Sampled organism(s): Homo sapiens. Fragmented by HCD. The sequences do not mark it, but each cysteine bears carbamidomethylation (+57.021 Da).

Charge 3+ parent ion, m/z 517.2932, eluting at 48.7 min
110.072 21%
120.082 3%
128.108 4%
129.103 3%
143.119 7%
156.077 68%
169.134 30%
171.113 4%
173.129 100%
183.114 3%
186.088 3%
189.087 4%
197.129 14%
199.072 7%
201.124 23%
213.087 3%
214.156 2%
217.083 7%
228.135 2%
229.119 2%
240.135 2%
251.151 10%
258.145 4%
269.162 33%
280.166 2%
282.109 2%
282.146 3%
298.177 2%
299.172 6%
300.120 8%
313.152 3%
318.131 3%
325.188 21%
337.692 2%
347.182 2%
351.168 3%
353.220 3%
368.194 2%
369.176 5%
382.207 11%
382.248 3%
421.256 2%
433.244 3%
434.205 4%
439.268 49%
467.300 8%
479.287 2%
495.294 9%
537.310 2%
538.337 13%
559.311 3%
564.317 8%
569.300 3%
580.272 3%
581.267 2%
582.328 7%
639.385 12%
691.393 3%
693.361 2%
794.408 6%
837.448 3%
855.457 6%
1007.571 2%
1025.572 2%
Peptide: SLPVQGLSETVGILH
Confidence: confident, 99%
Alternative assignments: none
Modified residues: none; Mass error: +4.3 ppm; Matched intensity: 85%; Protein: GRAM domain-containing protein 2B (GRAMD2B, Q96HH9); Neutral mass: 1548.858 Da; Order not fixed by the main ion series: S1-L2, V4-Q5, S8-E9
What each peak is: y1 = 156.077, y2 = 269.162, y3 = 382.248, y4 = 439.268, y5 = 538.337, y6 = 639.385, y8 = 855.457, y10 = 1025.572, b2 = 201.124, b3 = 298.177, b6 = 582.328, y2-H2O = 251.151, y4-H2O = 421.256, y8-H2O = 837.448, b2-H2O = 183.114, b3-H2O = 280.166, b6-H2O = 564.317, a2 = 173.129, internal-GL-CO = 143.119, internal-PV-CO = 169.134, internal-GL = 171.113, internal-QG = 186.088, internal-SE-CO = 189.087, internal-PV = 197.129, internal-SE-H2O = 199.072, internal-SE = 217.083, internal-VQ = 228.135, internal-GLS-H2O = 240.135, internal-GLS = 258.145, internal-QGL = 299.172, internal-SET-H2O = 300.120, internal-SET = 318.131, internal-PVQ = 325.188, internal-PVQG = 382.207, internal-PVQGL = 495.294, Imm-H = 110.072